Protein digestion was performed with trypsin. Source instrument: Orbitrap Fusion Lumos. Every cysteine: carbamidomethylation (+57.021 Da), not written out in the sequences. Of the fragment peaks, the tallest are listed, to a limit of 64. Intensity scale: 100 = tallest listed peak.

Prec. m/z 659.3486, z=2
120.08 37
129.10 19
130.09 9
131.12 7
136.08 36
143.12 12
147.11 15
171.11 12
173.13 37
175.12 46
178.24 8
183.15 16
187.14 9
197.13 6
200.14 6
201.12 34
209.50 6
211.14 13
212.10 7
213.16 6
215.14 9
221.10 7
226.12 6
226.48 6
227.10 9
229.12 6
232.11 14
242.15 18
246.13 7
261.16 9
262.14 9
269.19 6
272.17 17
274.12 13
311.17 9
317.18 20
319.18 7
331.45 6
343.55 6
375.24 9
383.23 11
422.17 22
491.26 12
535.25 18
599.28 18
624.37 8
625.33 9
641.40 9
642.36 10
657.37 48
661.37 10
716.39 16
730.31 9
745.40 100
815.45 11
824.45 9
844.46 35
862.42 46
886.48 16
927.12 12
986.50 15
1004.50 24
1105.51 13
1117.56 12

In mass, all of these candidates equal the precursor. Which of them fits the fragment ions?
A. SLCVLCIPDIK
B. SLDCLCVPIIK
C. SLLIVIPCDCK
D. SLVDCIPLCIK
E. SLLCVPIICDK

SLLCVPIICDK (E). For the b and y ions, the match counts are 4 for A, 3 for B, 5 for C, 3 for D and 8 for E.

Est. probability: 99%
Assignments: y1-H2O = 129.10, y1-NH3 = 130.09, y1 = 147.11, a2 = 173.13, b2 = 201.12, y2 = 262.14, y3 = 422.17, y4 = 535.25, y6 = 745.40, y7 = 844.46, y8 = 1004.50